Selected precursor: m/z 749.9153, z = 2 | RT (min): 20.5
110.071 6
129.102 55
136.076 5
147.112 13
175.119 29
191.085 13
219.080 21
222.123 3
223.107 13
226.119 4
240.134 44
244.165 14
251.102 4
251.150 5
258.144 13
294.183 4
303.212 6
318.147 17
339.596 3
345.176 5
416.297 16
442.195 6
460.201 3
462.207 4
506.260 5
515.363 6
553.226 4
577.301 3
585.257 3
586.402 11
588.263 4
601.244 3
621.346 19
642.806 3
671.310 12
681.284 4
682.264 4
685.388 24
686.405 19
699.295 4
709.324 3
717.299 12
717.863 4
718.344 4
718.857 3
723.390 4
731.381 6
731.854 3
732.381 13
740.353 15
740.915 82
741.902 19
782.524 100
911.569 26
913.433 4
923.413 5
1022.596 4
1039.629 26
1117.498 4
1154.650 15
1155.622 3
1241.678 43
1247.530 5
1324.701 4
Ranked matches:
* EKSDQEPVAVLKR (confidence 99%)
Modified residues: none; Bond coverage: 11 of 12; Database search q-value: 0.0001; Order not fixed by the main ion series: P7-V8
Marked peaks:
175.12	y1
303.21	y2
416.30	y3
515.36	y4
586.40	y5
782.52	y7
911.57	y8
1039.63	y9
1154.65	y10
1241.68	y11
621.35	y11(2+)
685.39	y12(2+)
258.14	b2
345.18	b3
460.20	b4
588.26	b5
717.30	b6
913.43	b8
1324.70	b12
1022.60	y9-NH3
240.13	b2-H2O
442.20	b4-H2O
699.30	b6-H2O
740.92	parent-H2O(2+)

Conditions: Enzymatic digestion was performed using trypsin.